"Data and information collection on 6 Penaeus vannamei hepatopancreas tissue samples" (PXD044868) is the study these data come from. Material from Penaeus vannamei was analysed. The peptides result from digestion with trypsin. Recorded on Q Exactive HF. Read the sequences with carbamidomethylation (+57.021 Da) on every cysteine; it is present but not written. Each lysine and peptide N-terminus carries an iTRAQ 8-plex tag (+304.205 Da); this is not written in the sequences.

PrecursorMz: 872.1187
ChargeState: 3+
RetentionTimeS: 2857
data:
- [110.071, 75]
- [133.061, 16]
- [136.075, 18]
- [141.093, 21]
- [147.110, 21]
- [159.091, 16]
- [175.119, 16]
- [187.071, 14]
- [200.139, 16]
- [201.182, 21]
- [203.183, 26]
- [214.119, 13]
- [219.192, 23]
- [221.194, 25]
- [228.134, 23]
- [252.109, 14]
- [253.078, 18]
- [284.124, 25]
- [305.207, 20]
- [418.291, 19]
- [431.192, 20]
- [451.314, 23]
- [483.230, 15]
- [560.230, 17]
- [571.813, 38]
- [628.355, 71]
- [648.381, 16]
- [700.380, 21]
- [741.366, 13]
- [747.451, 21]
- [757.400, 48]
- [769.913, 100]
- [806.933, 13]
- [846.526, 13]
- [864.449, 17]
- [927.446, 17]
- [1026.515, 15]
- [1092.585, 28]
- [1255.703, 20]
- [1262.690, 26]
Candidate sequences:
1. GSRPAPGGGTLPGEPFGEEALNLS [0.60]
2. anything else [0.40]
Measured neutral mass: 2613.334 Da
Explained peaks: 571.813 b10++, 1255.703 b11 +L, 628.355 b11++, 769.913 b14++ +PGE, 284.124 int PGE, 431.192 int GEPF